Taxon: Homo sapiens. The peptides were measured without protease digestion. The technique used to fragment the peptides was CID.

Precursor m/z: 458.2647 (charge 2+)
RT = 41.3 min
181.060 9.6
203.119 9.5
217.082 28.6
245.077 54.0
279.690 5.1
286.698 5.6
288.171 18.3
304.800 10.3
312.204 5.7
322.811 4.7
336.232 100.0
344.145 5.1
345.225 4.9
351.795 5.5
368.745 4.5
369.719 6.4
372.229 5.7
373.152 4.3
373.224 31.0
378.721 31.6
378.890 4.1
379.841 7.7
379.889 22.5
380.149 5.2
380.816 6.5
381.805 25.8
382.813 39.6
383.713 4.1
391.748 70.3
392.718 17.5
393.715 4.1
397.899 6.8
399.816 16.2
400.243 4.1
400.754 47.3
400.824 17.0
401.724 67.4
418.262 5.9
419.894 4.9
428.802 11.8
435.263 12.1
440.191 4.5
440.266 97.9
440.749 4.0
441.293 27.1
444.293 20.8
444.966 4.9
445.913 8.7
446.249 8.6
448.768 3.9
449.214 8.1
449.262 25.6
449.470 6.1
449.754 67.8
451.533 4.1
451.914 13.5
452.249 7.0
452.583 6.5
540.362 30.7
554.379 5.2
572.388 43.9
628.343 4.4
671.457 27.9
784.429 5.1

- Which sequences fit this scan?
  DEVKRGVL
Conf.: high

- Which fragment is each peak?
  336.23 (y6^2+), 391.75 (y7-H2O^2+), 449.75 (p-NH3^2+), 245.08 (b2), 400.75 (y7^2+), 572.39 (y5), 217.08 (a2), 671.46 (y6), 441.29 (VKRG internal), 449.26 (p-H2O^2+), 444.29 (y4), 392.72 (b7^2+), 286.70 (y5^2+), 344.15 (b3), 784.43 (b7), 628.34 (b5), 383.71 (b7-H2O^2+)

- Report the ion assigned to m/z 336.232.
  The ion y6^2+ accounts for m/z 336.232: the last 6 residues (VKRGVL), charge 2+.